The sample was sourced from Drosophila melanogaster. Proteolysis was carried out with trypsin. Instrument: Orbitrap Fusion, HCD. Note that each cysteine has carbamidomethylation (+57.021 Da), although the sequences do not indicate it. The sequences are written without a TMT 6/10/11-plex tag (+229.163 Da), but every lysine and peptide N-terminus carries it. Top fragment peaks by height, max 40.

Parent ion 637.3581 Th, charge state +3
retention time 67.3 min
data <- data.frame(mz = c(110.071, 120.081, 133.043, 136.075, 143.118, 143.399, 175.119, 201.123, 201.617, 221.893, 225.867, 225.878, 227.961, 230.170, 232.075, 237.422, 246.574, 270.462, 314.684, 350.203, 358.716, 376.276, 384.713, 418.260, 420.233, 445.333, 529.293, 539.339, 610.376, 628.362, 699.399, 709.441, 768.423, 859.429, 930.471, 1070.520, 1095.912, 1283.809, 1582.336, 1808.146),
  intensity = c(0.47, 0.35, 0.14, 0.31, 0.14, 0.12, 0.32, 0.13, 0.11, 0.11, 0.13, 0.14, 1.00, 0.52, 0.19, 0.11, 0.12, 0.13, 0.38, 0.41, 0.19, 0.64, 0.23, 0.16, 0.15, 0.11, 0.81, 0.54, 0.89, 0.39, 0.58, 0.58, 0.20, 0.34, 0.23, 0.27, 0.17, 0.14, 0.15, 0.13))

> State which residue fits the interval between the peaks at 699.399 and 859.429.
Gap of 160.030 observed, consistent with residue mass 160.031 for cysteine (C) with carbamidomethylation.

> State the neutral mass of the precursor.
1909.052 Da; that is (m/z − 1.00728) times 3.

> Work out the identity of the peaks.
133.043 (Imm-C(cam)), 136.075 (Imm-Y), 201.123 (internal SL), 230.170 (cleaved tag), 232.075 (internal AC), 376.276 (y1+), 529.293 (b3+), 539.339 (y2+), 610.376 (y3+), 628.362 (b4+), 699.399 (b5+), 709.441 (y4+), 859.429 (b6+), 930.471 (b7+), 1070.520 (b9-H2O+)

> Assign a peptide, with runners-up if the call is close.
GNQVACAASLVAYK
Confidence: 0.99